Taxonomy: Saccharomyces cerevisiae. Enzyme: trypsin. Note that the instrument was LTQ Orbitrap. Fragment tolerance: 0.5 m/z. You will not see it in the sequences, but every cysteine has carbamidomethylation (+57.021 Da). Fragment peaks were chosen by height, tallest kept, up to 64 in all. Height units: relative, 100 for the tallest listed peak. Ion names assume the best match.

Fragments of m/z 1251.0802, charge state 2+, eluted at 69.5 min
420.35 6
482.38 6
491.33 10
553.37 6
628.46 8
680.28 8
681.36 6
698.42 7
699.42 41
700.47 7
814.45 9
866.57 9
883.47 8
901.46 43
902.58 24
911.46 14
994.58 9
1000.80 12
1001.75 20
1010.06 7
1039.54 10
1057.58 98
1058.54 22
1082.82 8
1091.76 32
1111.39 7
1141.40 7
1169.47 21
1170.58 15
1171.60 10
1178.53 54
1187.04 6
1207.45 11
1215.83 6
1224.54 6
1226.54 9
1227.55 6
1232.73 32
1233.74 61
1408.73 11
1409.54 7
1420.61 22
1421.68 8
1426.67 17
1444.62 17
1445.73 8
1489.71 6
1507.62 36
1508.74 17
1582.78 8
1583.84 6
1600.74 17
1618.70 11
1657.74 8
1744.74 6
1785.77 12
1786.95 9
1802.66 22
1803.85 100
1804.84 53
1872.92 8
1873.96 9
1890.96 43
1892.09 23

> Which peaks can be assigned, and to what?
y4 420.35; y5 +A 491.33; y6 +H 628.46; y7 +A 699.42; y8 +D 814.45; y9 +S 901.46; y11 +GV 1057.58; y14 +YSI 1420.61; y15 +S 1507.62; y18 +PAQ 1803.85; y19 +S 1890.96; y20++ +Q 1010.06; y21++ +Y 1091.76; y22++ +V 1141.40; b6 698.42; b8 +PA 866.57; b9 +Q 994.58; b13 1444.62; b15 +GV 1600.74; b17 +SD 1802.66; y9-H2O 883.47; y11-H2O 1039.54; y15-H2O 1489.71; y16-NH3 1618.70; y19-H2O 1872.92; b6-H2O 680.28; b11-H2O 1226.54; b13-H2O 1426.67; b15-H2O 1582.78; b17-NH3 or y18-H2O 1785.77; y7 isotope 700.47; y11 isotope 1058.54; y14 isotope 1421.68; b13 isotope 1445.73; y15 isotope 1508.74; y18 isotope 1804.84; y19 isotope 1892.09

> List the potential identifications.
- YGVYQSPAQSYSIGVSDAHAASDK, secure, 99%

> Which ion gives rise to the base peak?
The peak at m/z 1803.85 is y18: the last 18 residues (PAQSYSIGVSDAHAASDK), charge 1+.

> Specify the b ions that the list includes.
b6, b8, b9, b13, b15 and b17.

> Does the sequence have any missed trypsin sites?
Count: 0.

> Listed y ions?
y4, y5, y6, y7, y8, y9, y11, y14, y15, y18, y19, y20, y21 and y22.